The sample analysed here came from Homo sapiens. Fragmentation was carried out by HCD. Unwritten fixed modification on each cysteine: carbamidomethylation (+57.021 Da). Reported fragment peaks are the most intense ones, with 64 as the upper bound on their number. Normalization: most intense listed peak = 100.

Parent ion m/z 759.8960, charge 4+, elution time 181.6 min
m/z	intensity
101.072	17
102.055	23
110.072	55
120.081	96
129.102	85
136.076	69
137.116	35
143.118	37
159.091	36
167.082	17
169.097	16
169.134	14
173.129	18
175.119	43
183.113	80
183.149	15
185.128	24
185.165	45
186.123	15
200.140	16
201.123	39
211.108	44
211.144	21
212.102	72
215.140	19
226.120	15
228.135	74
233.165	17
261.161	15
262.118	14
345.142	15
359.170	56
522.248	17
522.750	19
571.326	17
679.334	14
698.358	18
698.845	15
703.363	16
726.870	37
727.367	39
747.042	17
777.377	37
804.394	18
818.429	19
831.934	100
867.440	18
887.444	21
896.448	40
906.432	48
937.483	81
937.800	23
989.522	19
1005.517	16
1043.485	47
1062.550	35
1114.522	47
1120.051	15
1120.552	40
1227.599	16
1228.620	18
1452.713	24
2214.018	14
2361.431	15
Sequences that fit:
1) LNPNFLVDFGKEPLGPALAHELRYPGGD 0.90
Modified residues: none | Chemical formula: C140H210N36O40 | Calculated monoisotopic mass: 3035.5505 Da | Matched intensity: 64% | From protein: Methanethiol oxidase (SELENBP1, Q13228) | Stretches of unproven order: L1-N2, P3-V7, F9-K11, P13-L14, P16-A17, L22-Y24, P25-D28
Assignments:
* 831.934 = y16(2+)
* 120.081 = immonium F
* 228.135 = b2
* 212.102 = internal NP
* 136.076 = immonium Y
* 359.170 = internal PNF
* 110.072 = immonium H
* 906.432 = y8
* 1114.522 = y10
* 1043.485 = y9
* 211.108 = b2-NH3
* 896.448 = y17(2+)
* 1120.552 = y21(2+) 13C
* 727.367 = b13-H2O(2+)
* 777.377 = y7
* 726.870 = y14(2+)
* 1062.550 = y20(2+)
* 1452.713 = y14
* 185.128 = internal AL
* 102.055 = immonium E
* 887.444 = y17-H2O(2+)
* 211.144 = internal PL
* 522.750 = y9(2+) 13C
* 698.358 = y13(2+)
* 1228.620 = b11-NH3
* 571.326 = internal PNFLV
* 233.165 = internal FL-CO
* 522.248 = y9(2+)
* 747.042 = y21(3+)
* 169.097 = internal PA
* 200.140 = a2
* 1227.599 = y11
* 1120.051 = y21(2+)
* 345.142 = y4
* 226.120 = internal GPA
* 183.149 = internal PL-CO
* 261.161 = internal FL
* 186.123 = internal GK
* 679.334 = b12-NH3(2+)
* 262.118 = internal NF